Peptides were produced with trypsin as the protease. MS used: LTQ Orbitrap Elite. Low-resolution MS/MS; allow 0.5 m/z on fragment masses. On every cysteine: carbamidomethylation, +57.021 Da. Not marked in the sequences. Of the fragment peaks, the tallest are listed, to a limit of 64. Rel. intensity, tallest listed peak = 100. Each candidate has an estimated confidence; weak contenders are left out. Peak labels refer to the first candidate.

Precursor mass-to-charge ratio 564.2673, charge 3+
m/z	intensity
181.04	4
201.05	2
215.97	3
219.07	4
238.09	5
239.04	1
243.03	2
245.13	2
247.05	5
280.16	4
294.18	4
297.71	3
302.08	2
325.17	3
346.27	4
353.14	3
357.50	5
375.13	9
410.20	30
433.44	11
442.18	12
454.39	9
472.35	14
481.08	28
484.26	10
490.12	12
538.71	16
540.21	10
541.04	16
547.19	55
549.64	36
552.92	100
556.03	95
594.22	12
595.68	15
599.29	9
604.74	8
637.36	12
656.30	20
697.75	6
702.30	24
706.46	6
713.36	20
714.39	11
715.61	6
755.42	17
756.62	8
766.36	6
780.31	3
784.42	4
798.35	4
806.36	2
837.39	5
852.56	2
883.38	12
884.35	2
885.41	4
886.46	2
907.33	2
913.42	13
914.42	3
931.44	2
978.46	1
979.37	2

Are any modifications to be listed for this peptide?
Yes, list a heavy SILAC label on R16.

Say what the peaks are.
  547.19 b11++
  549.64 y10++
  410.20 y3-NH3
  713.36 y6
  595.68 b12-NH3++ or b12-H2O++
  490.12 b5-NH3 or b10++
  594.22 b6
  714.39 y6 isotope
  484.26 y4
  540.21 y10-H2O++
  375.13 b4-H2O
  454.39 b9++
  599.29 y5
  604.74 b12++
  766.36 y7-H2O
  706.46 b14++
  346.27 b7++
  784.42 y7
  280.16 y2
  181.04 y1
  885.41 y8
  297.71 b6++
  806.36 b8
  886.46 y8 isotope
  907.33 b9
  978.46 b10

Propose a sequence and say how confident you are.
- HTGPNSPDTANDGFVR[Label:13C(6)] (0.99)

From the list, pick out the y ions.
y1, y2, y4, y5, y6, y7, y8 and y10.

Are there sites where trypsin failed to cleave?
None present.

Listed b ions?
b6, b7, b8, b9, b10, b11, b12 and b14.

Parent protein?
Heterogeneous nuclear ribonucleoprotein H (HNRNPH1, P31943), residues 99 to 114; the same sequence is also encoded elsewhere (other genes: 1).